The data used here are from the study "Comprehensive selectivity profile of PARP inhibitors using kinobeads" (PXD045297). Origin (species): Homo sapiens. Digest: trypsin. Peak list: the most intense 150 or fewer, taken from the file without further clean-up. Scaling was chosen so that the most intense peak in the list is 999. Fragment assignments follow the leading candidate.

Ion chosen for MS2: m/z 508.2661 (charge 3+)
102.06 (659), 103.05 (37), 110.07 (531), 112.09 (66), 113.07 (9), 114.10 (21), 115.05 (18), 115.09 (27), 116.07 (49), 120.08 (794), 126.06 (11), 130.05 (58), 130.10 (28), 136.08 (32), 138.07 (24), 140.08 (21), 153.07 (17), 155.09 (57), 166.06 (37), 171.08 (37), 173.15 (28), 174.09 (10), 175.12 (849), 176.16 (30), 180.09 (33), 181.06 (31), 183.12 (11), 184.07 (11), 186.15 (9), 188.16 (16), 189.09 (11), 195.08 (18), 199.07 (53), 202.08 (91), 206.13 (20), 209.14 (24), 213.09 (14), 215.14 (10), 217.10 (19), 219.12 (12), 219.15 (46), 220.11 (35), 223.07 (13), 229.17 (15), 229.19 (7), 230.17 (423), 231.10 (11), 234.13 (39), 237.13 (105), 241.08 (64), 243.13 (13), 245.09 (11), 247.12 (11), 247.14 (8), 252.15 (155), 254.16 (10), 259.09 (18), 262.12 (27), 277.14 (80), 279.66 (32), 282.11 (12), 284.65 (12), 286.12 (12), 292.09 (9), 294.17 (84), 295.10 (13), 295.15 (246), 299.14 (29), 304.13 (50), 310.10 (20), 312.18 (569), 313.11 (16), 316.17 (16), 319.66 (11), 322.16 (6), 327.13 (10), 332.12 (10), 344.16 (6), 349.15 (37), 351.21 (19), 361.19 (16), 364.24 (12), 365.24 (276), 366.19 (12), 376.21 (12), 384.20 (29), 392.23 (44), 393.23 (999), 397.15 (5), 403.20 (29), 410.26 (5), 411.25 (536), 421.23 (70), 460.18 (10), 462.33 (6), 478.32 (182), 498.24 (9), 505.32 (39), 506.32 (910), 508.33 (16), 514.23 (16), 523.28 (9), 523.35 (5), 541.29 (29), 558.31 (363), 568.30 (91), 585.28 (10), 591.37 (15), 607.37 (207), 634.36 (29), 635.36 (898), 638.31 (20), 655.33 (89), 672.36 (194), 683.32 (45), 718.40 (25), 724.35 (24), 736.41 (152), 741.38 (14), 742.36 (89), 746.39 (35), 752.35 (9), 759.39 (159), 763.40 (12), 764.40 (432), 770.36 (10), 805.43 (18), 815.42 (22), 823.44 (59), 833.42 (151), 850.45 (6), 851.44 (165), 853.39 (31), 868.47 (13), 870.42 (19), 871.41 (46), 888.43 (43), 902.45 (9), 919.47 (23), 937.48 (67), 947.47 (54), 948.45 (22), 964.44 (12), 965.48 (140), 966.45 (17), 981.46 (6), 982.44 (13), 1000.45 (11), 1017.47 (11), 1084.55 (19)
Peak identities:
* 175.12 = y1 +R
* 312.18 = y2 +H
* 411.25 = y3 +V
* 206.13 = y3^2
* 558.31 = y4 +F
* 279.66 = y4^2
* 672.36 = y5 +N
* 759.39 = y6 +S
* 888.43 = y7 +E
* 1017.47 = y8 +E
* 393.23 = b1 +[+229.1629]-Y
* 506.32 = b2 +L
* 635.36 = b3 +E
* 764.40 = b4 +E
* 851.44 = b5 +S
* 965.48 = b6 +N
* 294.17 = y2-H2O
* 295.15 = y2-NH3
* 541.29 = y4-NH3
* 655.33 = y5-NH3
* 741.38 = y6-H2O
* 742.36 = y6-NH3
* 870.42 = y7-H2O
* 871.41 = y7-NH3
* 1000.45 = y8-NH3
* 746.39 = b4-H2O
* 833.42 = b5-H2O
* 947.47 = b6-H2O
* 948.45 = b6-NH3
* 365.24 = a1
* 478.32 = a2
* 607.37 = a3
* 736.41 = a4
* 823.44 = a5
* 937.48 = a6
* 174.09 = internal SN-CO
* 184.07 = internal SN-H2O
* 202.08 = internal SN
* 209.14 = internal VH-CO
* 215.14 = internal LE-CO
* 219.15 = internal FV-CO
* 231.10 = internal EE-CO
* 234.13 = internal NF-CO
* 237.13 = internal VH
* 241.08 = internal EE-H2O
* 243.13 = internal LE
* 247.14 = internal FV
* 259.09 = internal EE
* 262.12 = internal NF
* 349.15 = internal SNF
* 384.20 = internal FVH
* 102.06 = Imm-E
* 110.07 = Imm-H
* 112.09 = Imm-R-NH3
* 120.08 = Imm-F
* 136.08 = Imm-Y
* 230.17 = whole tag
Candidate: [+229.1629]-YLEESNFVHR
Match confidence: secure
Modified residues: a TMT 6/10/11-plex tag on the N-terminus
Molecular formula: C66[13C]4H104N17[15N]O20
Error: -0.9 ppm
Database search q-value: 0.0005
Organism: Homo sapiens
Residues whose order the peaks leave open: none